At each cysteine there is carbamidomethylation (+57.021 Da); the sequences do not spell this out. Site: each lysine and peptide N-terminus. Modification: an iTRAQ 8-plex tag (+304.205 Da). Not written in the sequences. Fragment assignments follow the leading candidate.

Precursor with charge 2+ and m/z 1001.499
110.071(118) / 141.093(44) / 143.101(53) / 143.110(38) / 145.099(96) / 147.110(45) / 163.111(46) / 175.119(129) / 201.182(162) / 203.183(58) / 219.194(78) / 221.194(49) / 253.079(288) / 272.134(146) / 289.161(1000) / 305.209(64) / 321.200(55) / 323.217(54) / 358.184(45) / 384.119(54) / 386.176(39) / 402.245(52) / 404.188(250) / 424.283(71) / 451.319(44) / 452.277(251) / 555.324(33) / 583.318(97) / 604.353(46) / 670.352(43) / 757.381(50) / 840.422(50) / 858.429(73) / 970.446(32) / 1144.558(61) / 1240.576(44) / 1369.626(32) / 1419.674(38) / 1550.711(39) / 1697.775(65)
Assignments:
- y1 +R, 175.119
- y2 +N, 289.161
- y3 +N[Deamidated], 404.188
- y10, 1144.558
- y13 +SST, 1419.674
- y14 +M, 1550.711
- b1 +F, 452.277
- b2 +M, 583.318
- b3 +S, 670.352
- b4 +S, 757.381
- b5 +T, 858.429
- y2-NH3, 272.134
- y3-H2O, 386.176
- b5-H2O, 840.422
- a1, 424.283
- a2, 555.324
Proposed sequence: FMSSTPTTVNLDN[Deamidated]NR
Match confidence: 98%
Alternatives: none
Chemical formula: C77[13C]7H136N23[15N]O30S | Monoisotopic mass: 2000.9780 Da | Explained intensity: 59% | Bond coverage: 8 of 14 | Observed mass: 2000.983 Da | Order not shown by the fragments: P6-D12

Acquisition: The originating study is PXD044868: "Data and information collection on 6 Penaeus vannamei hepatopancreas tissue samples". Species sampled: Penaeus vannamei. Recorded for this sample: material: hepatopancreas; treatment: white spot syndrome virus infection; time: 12 h post infection. Proteins were digested with trypsin. Recorded on Q Exactive HF.